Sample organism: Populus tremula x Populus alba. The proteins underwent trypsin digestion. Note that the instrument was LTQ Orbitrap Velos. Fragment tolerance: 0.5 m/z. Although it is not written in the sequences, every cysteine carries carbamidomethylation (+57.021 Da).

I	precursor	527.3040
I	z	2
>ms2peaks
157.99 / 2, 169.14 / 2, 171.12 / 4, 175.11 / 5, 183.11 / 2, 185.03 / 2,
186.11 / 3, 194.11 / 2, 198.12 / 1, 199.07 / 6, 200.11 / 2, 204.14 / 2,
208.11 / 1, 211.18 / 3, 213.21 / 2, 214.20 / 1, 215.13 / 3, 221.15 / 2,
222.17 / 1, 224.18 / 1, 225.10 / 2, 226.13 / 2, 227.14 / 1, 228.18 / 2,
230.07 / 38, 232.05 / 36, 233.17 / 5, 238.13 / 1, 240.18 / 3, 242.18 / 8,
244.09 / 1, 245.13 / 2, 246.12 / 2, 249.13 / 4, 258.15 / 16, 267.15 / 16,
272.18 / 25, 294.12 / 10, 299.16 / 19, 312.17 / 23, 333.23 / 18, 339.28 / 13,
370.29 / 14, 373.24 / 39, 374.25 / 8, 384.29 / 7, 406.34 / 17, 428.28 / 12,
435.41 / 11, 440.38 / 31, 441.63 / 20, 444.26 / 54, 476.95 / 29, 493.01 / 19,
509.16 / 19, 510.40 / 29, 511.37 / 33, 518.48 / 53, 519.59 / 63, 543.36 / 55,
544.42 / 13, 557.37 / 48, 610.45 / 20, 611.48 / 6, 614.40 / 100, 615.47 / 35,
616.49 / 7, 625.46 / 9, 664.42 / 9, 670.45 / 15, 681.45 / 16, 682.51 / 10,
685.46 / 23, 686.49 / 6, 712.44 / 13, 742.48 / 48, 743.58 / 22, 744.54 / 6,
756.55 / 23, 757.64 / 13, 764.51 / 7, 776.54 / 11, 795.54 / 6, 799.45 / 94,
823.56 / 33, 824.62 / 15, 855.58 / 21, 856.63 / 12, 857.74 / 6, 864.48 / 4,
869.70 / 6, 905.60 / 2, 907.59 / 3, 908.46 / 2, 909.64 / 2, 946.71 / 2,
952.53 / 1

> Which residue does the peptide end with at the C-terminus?
Arginine (R).

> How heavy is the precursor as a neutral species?
M = (m/z − 1.00728) × 2 = 1052.593 Da.

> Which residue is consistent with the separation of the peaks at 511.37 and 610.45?
The step is 99.08; valine (V) has residue mass 99.07 and matches it.

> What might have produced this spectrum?
- TPLQAVATPR	very strong

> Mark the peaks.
[(171.12, "a2"), (175.11, "y1"), (199.07, "b2"), (272.18, "y2"), (294.12, "b3-H2O"), (312.17, "b3"), (373.24, "y3"), (374.25, "y3 isotope"), (428.28, "y8^2+"), (440.38, "b4"), (444.26, "y4"), (476.95, "y9^2+"), (511.37, "b5"), (518.48, "parent-H2O^2+"), (543.36, "y5"), (544.42, "y5 isotope"), (610.45, "b6"), (611.48, "b6 isotope"), (614.40, "y6"), (615.47, "y6 isotope"), (664.42, "b7-NH3"), (681.45, "b7"), (742.48, "y7"), (743.58, "y7 isotope"), (764.51, "b8-H2O"), (855.58, "y8"), (856.63, "y8 isotope")]

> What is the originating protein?
Uncharacterized protein (POPTR_016G031100v4, A0ACC0RTD4, Populus trichocarpa), residues 487 to 496 (shared; other genes: 8).

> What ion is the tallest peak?
The peak at m/z 614.40 belongs to y6, i.e. the last 6 residues (AVATPR), charge 1+.

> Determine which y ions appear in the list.
y1, y2, y3, y4, y5, y6, y7, y8 and y9.

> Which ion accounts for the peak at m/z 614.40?
mz=614.40; ion=y6; description=the last 6 residues (AVATPR), charge 1+